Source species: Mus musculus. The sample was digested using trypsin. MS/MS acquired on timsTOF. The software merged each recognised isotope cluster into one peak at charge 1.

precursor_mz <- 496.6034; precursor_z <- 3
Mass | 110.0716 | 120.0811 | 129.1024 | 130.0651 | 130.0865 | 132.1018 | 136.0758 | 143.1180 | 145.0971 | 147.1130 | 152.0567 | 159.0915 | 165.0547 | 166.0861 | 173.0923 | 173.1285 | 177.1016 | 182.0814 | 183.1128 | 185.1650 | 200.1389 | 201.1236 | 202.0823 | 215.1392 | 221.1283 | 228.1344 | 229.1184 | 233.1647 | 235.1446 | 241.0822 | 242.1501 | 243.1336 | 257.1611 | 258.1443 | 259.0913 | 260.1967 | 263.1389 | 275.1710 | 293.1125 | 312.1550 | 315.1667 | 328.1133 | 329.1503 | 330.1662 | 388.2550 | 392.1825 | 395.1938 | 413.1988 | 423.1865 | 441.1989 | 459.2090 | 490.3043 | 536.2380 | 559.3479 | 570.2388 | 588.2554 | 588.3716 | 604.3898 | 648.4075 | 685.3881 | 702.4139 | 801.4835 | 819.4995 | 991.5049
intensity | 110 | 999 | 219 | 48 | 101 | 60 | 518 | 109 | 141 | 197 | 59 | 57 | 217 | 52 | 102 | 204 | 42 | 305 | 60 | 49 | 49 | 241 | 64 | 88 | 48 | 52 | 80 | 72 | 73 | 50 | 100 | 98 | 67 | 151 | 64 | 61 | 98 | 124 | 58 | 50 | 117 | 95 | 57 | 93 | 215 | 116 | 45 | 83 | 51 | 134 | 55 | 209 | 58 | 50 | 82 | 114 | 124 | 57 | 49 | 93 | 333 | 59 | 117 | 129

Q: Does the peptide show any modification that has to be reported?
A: No modification to report.

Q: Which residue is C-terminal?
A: It is lysine (K).

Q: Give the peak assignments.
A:
y1 +K	147.11
y2 +Q	275.17
y3 +L	388.26
y5 +SI	588.37
y6 +N	702.41
y7 +V	801.48
b2 +EE	259.09
b4 +SL	459.21
b5 +E	588.26
y1-H2O	129.10
y1-NH3	130.09
y2-H2O	257.16
y2-NH3	258.14
y6-NH3	685.39
b2-H2O	241.08
b3-H2O	328.11
b4-H2O	441.20
b5-H2O	570.24
int ESL-H2O	312.16
int NSI	315.17
int ESL	330.17

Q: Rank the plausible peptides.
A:
#1 EESLEVVNSILQK (confidence 0.99)

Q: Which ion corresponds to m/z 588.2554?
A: m/z: 588.2554 | Ion: b5 | Description: the first 5 residues (EESLE), charge 1+

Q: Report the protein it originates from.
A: Cytosolic 5'-nucleotidase 3A (Nt5c3a, Q9D020), residues 317 to 329.

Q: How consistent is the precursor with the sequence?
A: The expected m/z is 496.6032, making the error +0.3 ppm.

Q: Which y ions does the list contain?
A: y1, y2, y3, y5, y6 and y7.